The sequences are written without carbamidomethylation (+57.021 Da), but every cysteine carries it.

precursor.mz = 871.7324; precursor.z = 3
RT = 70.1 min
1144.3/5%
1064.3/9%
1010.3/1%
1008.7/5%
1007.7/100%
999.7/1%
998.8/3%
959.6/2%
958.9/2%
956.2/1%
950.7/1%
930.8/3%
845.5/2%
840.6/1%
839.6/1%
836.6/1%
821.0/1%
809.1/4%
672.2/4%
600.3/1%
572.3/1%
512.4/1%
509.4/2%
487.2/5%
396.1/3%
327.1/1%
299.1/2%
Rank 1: YYCLPGGWGNFGAASEEELHLSR
Confidence: 0.90
Mods: only the fixed ones; Precursor error: -0.0 ppm; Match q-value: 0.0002; From protein: Ryanodine receptor 2 (Ryr2, E9Q401); Residues: 2619-2641; Protein's organism: Mus musculus; Precursor neutral mass: 2612.175 Da; Residues whose order the peaks leave open: P5-W8, G9-R23
Explained peaks: 809.1 -> y15++; 1007.7 -> y19++; 672.2 -> y19+++; 1064.3 -> y20++; 1144.3 -> y21++; 487.2 -> b3+; 998.8 -> y19-H2O++

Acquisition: The study covers Mus musculus and Rattus norvegicus. Brain or neuron membrane fractions solubilized in CL-91, affinity-purified, run briefly on SDS-PAGE, lanes cut in two sections, in-gel trypsin digest; nanoLC C18, acetic acid/acetonitrile gradient, Orbitrap Elite (CID top10) or Q Exactive HF-X (HCD top25), positive mode. Conditions of this sample: material: brain membrane fraction; treatment: affinity purification with anti-GBRG2; method: Orbitrap Elite, CID top10. Digestion enzyme: trypsin. MS2 resolution: low (0.5 m/z tolerance).